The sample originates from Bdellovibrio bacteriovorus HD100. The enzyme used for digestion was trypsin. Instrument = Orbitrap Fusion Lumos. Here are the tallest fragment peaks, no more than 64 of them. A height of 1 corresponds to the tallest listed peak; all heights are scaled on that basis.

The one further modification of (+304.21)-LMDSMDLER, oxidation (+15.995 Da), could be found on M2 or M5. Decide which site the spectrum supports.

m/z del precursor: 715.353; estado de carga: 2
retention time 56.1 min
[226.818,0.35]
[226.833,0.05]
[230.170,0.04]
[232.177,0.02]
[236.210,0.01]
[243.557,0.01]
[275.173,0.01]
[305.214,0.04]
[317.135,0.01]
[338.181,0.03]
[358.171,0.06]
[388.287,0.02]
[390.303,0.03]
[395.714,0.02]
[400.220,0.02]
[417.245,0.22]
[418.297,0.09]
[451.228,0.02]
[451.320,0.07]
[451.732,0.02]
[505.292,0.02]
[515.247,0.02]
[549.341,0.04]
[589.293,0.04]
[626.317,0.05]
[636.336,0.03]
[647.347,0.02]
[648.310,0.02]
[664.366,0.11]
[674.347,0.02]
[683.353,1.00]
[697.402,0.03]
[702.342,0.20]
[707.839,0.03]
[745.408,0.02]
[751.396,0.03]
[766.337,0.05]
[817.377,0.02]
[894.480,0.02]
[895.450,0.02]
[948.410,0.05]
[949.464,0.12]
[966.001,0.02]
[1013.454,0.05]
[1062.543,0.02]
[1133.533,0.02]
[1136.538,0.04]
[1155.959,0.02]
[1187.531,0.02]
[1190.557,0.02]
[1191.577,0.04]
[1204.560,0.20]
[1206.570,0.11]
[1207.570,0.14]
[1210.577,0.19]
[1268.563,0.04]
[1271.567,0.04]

Site assignment: M5 ((+304.21)-LMDSM(+15.99)DLER). M5 fits b2 at 549.341, b3 at 664.366 and y6 at 766.337; the alternative, M2, fails to.

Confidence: 99%
Fragment ions: 683.353 is p-64^2 | 417.245 is y3 | 702.342 is y6-64 | 949.464 is b6-64 | 664.366 is b3 | 418.297 is b1 | 766.337 is y6 | 948.410 is y8-64 | 1013.454 is b6 | 305.214 is tag ion | 549.341 is b2 | 390.303 is a1 | 751.396 is b4 | 400.220 is y3-17 | 515.247 is y4-17 | 1062.543 is b7-64